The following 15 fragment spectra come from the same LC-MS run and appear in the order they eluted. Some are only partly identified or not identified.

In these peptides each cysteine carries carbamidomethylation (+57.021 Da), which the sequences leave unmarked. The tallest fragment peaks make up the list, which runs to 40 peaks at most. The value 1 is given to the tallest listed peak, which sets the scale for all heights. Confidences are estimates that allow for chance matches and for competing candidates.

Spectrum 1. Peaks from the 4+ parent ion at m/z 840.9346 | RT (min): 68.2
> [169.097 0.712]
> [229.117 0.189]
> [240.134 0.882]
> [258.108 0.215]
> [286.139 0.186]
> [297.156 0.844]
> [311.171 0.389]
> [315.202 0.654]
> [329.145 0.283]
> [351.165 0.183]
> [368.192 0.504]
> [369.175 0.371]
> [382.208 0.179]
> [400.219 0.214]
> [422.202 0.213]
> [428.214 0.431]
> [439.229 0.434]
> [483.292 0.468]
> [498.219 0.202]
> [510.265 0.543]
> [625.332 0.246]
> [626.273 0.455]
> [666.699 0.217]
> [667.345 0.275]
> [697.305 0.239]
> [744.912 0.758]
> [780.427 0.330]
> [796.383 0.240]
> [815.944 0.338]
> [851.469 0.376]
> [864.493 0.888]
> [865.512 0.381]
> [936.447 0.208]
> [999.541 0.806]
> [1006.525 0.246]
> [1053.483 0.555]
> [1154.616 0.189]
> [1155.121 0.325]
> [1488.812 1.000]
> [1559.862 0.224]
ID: VEGAAPAAEEQPAAAPAQAAAPAAEQKPAAAAPAPAK (confidence 90%)
Modifications: none | Calculated monoisotopic mass: 3359.7110 Da | Mass error: -0.5 ppm | Taxon: Pseudomonas aeruginosa | Residues the ladder does not order: V1-E2, P6-A8, E10-Q11, P12-A15, P16-Q18, P22-K27, P28-A32, P33-A34, P35-K37
Fragment ions:
315.202 y3
483.292 y5
864.493 y10
1488.812 y16
744.912 y16^2
1559.862 y17
780.427 y17^2
815.944 y18^2
851.469 y19^2
999.541 y22^2
666.699 y22^3
1154.616 y26^2
229.117 b2
286.139 b3
428.214 b5
667.345 b8
796.383 b9
1053.483 b11
400.219 a5
169.097 AP internal
240.134 AAP internal
258.108 EQ internal
297.156 QPA internal
311.171 AAPA internal
329.145 AEQ internal
368.192 QPAA internal
369.175 PAAE internal
382.208 PAAAA internal
439.229 PAQAA internal
498.219 PAAEE internal
510.265 PAQAAA internal
625.332 PAAEQK internal
626.273 PAAEEQ internal
1155.121 y26^2 isotope

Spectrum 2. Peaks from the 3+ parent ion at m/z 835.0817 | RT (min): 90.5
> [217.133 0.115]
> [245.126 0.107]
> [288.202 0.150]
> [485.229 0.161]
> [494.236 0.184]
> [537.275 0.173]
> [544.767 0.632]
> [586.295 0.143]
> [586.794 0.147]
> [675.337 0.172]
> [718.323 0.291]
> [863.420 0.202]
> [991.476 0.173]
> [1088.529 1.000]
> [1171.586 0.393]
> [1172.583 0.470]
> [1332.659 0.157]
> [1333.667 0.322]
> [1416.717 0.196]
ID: VETHNHPTAIAPFPGASTGSGGEIR (confidence 90%)
Modifications: none | Calculated monoisotopic mass: 2502.2251 Da | Mass error: -0.7 ppm | Taxon: Pseudomonas aeruginosa | Residues the ladder does not order: V1-H6, P7-A9, I10-A11, P12-F13, G15-A16, S17-T18, G19-E23, I24-R25
Fragment ions:
288.202 y2
675.337 y7
863.420 y9
991.476 y11
1088.529 y12
544.767 y12^2
1332.659 y14
718.323 b6
494.236 b9^2
1171.586 b11
586.295 b11^2
485.229 b9-H2O^2
217.133 PF-CO internal
245.126 PF internal
586.794 b11^2 isotope
1172.583 b11 isotope

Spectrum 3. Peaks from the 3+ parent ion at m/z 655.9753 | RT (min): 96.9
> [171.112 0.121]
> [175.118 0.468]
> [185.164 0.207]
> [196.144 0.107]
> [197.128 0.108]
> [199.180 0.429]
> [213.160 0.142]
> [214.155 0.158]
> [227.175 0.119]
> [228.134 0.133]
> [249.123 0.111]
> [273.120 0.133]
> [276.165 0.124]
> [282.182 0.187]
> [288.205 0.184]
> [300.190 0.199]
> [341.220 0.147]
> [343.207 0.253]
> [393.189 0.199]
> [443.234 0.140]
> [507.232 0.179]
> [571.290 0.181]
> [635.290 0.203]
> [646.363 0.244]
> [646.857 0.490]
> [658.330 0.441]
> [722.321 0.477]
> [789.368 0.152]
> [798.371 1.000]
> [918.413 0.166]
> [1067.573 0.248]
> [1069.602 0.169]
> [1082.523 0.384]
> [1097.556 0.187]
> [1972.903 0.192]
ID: ASNAGGVAVSGLEMSQNAM[Oxidation]R (confidence 90%)
Modifications: oxidation on M19 | Calculated monoisotopic mass: 1964.9044 Da | Mass error: -0.2 ppm | Taxon: Pseudomonas aeruginosa | Residues the ladder does not order: A1-N3, A4-M14, A18-M19
Fragment ions:
175.118 y1
393.189 y3
507.232 y4
635.290 y5
722.321 y6
273.120 b3
443.234 y4-CH4SO
571.290 y5-CH4SO
789.368 y7-CH4SO
Likely co-fragmented peptide: LVSVLPNEDPAR (2+, m/z 655.36): b2 213.160, b3 300.190, y3 343.207, y7 798.371, y10 1097.556

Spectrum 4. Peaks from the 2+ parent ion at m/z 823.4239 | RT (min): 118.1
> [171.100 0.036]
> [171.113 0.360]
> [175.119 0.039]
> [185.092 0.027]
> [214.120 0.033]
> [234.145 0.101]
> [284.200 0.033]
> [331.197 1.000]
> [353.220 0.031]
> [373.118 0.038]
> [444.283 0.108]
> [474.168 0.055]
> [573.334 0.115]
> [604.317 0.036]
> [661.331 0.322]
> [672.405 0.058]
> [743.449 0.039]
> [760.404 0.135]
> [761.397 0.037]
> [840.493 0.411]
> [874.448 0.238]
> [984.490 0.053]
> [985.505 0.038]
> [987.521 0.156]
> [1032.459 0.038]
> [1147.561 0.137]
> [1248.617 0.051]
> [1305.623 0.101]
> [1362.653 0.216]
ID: VALGGTCLNVGCIPSK (confidence 99%)
Modifications: only the fixed ones | Calculated monoisotopic mass: 1644.8327 Da | Mass error: +0.3 ppm | Taxon: Pseudomonas aeruginosa | Residues the ladder does not order: V1-A2, S15-K16
Fragment ions:
234.145 y2
331.197 y3
444.283 y4
604.317 y5
661.331 y6
760.404 y7
874.448 y8
987.521 y9
1147.561 y10
1248.617 y11
1305.623 y12
1362.653 y13
171.113 b2
284.200 b3
985.505 b10
185.092 PS internal
214.120 NV internal

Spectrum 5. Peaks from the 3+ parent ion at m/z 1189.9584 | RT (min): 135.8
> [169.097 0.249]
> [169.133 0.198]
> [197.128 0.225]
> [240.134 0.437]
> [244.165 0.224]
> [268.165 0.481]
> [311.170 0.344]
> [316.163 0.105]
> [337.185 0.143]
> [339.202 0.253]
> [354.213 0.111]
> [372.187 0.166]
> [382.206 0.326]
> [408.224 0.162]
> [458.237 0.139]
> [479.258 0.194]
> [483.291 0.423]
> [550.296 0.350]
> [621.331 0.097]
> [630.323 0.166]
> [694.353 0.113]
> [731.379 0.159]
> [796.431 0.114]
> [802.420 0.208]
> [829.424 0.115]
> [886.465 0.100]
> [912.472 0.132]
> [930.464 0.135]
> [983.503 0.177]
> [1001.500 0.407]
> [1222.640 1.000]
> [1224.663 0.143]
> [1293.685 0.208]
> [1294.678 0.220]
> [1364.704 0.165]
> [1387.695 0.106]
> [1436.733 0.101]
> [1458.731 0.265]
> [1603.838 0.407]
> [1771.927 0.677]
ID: TAAQPVYAQAPAFAAPVAAPAPAAAAPAAAAAESAPAAPK (confidence 90%)
Modifications: none | Calculated monoisotopic mass: 3566.8522 Da | Mass error: +0.3 ppm | Taxon: Pseudomonas aeruginosa | Residues the ladder does not order: T1-Q4, P5-Q9, P11-A14, P16-A19, P20-A21, P22-A24, P27-A29, A31-A35, P36-A38, P39-K40
Fragment ions:
244.165 y2
483.291 y5
912.472 y10
983.503 y11
1222.640 y14
1293.685 y15
1364.704 y16
1603.838 y19
1771.927 y21
886.465 y21^2
372.187 b4
930.464 b9
1001.500 b10
1387.695 b14
1458.731 b15
829.424 y20-NH3^2
550.296 b6-H2O
169.097 AP internal
169.133 PV-CO internal
197.128 PV internal
240.134 APA internal
268.165 APV internal
311.170 AAPA internal
316.163 PAF internal
337.185 APAP internal
339.202 AAPV internal
382.206 PAAAA internal
408.224 PAPAA internal
458.237 PAFAA internal
479.258 PAPAAA internal
630.323 PVYAQA internal
1294.678 y15 isotope

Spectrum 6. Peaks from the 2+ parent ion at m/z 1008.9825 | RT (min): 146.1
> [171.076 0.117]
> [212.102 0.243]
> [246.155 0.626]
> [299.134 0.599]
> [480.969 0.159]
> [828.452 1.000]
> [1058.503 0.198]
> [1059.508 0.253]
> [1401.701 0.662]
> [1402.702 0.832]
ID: STEPNSPFVDDPLSAVDAR (confidence 60%)
Fragment ions:
246.155 y2
828.452 y8
1058.503 y10
1401.701 y13
171.076 b2-H2O
212.102 PN internal
299.134 PNS internal
1059.508 y10 isotope
1402.702 y13 isotope

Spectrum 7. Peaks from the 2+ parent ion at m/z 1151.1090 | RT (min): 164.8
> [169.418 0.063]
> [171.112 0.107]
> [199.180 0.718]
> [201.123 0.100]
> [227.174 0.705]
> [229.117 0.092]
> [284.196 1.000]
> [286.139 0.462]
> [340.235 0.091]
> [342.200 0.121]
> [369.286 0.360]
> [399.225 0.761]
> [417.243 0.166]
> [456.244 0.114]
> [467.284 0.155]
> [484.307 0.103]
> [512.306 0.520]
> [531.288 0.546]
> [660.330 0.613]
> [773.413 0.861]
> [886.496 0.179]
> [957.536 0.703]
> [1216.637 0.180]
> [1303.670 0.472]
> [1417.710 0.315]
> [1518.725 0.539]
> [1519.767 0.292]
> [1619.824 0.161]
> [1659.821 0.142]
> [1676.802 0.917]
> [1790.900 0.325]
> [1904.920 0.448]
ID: IIGIDLGTTNSCVAILENGNVK (confidence 99%)
Modifications: only the fixed ones | Calculated monoisotopic mass: 2300.2046 Da | Mass error: -0.5 ppm | Taxon: Pseudomonas aeruginosa | Residues the ladder does not order: C12-V13, G19-K22
Fragment ions:
417.243 y4
531.288 y5
660.330 y6
773.413 y7
886.496 y8
957.536 y9
1216.637 y11
1303.670 y12
1417.710 y13
1619.824 y15
1676.802 y16
1904.920 y18
227.174 b2
284.196 b3
512.306 b5
1659.821 y16-NH3
199.180 a2
171.112 IG internal
201.123 ID-CO internal
229.117 ID internal
286.139 GID internal
342.200 IDL internal
399.225 IGID internal

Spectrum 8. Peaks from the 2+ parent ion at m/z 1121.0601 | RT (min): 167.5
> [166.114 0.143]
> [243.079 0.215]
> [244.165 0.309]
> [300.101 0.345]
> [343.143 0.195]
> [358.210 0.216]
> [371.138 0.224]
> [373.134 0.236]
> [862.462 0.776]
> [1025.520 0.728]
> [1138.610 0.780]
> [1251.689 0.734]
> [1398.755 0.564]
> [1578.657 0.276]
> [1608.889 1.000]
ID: EMGAEDPLFILYTSGSTGKPK (confidence 90%)
Modifications: none | Calculated monoisotopic mass: 2240.1035 Da | Mass error: +1.0 ppm | Taxon: Pseudomonas aeruginosa | Residues the ladder does not order: E1-D6, P7-L8, T13-K19, P20-K21
Fragment ions:
244.165 y2
862.462 y9
1025.520 y10
1138.610 y11
1251.689 y12
1398.755 y13
1608.889 y15
243.079 b2-H2O
300.101 b3-H2O
371.138 b4-H2O
358.210 PLF internal
373.134 GAED internal

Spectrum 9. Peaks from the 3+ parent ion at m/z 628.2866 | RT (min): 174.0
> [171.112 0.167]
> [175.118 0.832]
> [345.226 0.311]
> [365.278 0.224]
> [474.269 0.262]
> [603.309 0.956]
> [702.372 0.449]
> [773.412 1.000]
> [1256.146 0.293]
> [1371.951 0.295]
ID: MSMNPFCEIAVEEAVR (confidence 90%)
Modifications: only the fixed ones | Calculated monoisotopic mass: 1881.8423 Da | Mass error: -2.3 ppm | Taxon: Pseudomonas aeruginosa | Residues the ladder does not order: M1-I9, A14-V15
Fragment ions:
175.118 y1
345.226 y3
474.269 y4
603.309 y5
702.372 y6
773.412 y7
171.112 AV internal

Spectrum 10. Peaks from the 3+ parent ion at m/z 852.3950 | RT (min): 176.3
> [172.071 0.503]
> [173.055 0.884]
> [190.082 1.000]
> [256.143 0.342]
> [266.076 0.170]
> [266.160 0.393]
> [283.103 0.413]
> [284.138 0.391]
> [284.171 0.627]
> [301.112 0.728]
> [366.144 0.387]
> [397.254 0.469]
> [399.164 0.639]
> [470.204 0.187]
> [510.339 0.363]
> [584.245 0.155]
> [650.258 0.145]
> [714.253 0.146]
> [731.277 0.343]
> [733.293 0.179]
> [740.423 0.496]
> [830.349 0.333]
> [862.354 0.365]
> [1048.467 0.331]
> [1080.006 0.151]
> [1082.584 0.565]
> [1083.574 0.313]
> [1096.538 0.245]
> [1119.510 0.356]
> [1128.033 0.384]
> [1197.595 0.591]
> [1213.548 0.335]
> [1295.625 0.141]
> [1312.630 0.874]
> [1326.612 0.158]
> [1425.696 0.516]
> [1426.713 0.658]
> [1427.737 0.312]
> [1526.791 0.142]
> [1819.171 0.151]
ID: DGQPWDANM[Oxidation]VLDDGGDLTEILHK (confidence 99%)
Modifications: oxidation on M9 | Calculated monoisotopic mass: 2554.1646 Da | Mass error: -0.6 ppm | Taxon: Pseudomonas aeruginosa | Residues the ladder does not order: D1-G2, P4-W5, D6-L11, G14-L17, T18-E19, H22-K23
Fragment ions:
284.171 y2
397.254 y3
510.339 y4
740.423 y6
1082.584 y10
1197.595 y11
1312.630 y12
1128.033 y20^2
173.055 b2
301.112 b3
584.245 b5
266.160 y2-H2O
1119.510 y20-NH3^2
283.103 b3-H2O
256.143 PW-CO internal
284.138 PW internal
399.164 PWD internal
470.204 PWDA internal
731.277 PWDANM[Oxidation] internal

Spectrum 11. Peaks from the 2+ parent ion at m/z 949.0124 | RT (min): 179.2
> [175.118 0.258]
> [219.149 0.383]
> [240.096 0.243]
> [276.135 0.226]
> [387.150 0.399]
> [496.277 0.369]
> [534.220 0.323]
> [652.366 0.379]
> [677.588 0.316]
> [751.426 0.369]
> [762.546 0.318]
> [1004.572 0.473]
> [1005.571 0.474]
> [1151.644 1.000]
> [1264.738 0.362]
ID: VFQEEIFGPVVGVTTFK (confidence 90%)
Modifications: none | Calculated monoisotopic mass: 1896.0033 Da | Mass error: +3.7 ppm | Residues the ladder does not order: V1-E5, G8-V10, G12-V13, T14-K17
Fragment ions:
496.277 y4
652.366 y6
751.426 y7
1004.572 y10
1151.644 y11
1264.738 y12
219.149 a2
276.135 FQ internal
387.150 QEE internal
534.220 FQEE internal
1005.571 y10 isotope

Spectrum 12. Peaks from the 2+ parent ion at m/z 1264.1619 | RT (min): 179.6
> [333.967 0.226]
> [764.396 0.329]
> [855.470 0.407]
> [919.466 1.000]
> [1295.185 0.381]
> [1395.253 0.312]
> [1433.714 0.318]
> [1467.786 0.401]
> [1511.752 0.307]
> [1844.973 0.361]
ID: VNIGEAVGVIAAQSIGEPGTQLTM[Oxidation]R (confidence 60%)
Fragment ions:
919.466 y8
1433.714 y13
1844.973 y18
855.470 y8-CH4SO

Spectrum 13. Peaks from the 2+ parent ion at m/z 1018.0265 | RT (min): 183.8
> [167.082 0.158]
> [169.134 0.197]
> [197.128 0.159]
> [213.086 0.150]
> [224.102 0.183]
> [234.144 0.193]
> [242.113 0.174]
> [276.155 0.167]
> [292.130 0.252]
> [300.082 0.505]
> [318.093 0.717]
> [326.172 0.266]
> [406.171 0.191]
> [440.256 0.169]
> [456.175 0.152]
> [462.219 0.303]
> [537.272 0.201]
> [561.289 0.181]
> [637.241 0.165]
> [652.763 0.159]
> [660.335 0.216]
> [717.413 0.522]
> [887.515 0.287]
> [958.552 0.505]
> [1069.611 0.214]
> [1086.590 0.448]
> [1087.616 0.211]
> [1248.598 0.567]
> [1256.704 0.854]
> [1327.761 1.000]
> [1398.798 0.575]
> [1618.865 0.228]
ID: DSDVGYAAGLQAGILQELSK (confidence 90%)
Modifications: none | Calculated monoisotopic mass: 2034.0269 Da | Mass error: +5.6 ppm | Taxon: Pseudomonas aeruginosa | Residues the ladder does not order: D1-D3, G5-Y6, G9-Q11, G13-I14, L15-L18, S19-K20
Fragment ions:
234.144 y2
717.413 y6
887.515 y8
958.552 y9
1256.704 y12
1327.761 y13
1398.798 y14
1618.865 y16
318.093 b3
637.241 b6
300.082 b3-H2O
456.175 b5-H2O
292.130 GYA internal

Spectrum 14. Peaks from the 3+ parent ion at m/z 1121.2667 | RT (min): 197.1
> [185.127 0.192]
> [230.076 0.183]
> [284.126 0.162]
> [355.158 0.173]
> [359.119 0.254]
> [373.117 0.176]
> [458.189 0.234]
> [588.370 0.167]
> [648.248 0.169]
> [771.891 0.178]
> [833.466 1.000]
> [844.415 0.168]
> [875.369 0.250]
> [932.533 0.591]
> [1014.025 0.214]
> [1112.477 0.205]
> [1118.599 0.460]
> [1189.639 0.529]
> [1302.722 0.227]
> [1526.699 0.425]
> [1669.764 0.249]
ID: ALYPDAAILVHPESPESVVALADAVGSTSQLIK (confidence 60%)
Fragment ions:
588.370 y5
833.466 y8
932.533 y9
1118.599 y11
1189.639 y12
1302.722 y13
185.127 b2
355.158 PDAA internal

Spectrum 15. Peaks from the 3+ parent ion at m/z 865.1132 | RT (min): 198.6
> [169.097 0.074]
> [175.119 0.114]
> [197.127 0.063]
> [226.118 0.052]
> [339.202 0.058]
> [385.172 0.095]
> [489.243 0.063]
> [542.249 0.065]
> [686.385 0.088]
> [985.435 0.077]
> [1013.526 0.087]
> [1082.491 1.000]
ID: AETTLGGELVGAVITVPAYFDDAQR (confidence 60%)
Fragment ions:
175.119 y1
489.243 y4
985.435 y8
1082.491 y9
385.172 b4-H2O
169.097 PA internal
197.127 VP internal

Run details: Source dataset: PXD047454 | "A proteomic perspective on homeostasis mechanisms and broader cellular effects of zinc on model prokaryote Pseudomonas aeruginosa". Taxon: Pseudomonas aeruginosa PAO1. Proteomic study of how zinc availability affects Pseudomonas aeruginosa, comparing cultures grown in M9 minimal medium with or without 14.2 µM added Zn2+. Strain MPAO1 and a cntM knockout unable to make the zinc-complexing metabolite pseudopaline were used, with biological triplicates analysed by both DDA and DIA. Conditions of this sample: material: cells; medium: M9 minimal medium; time: 16 h (mid-log phase). The peptides result from digestion with trypsin. Run on Q Exactive.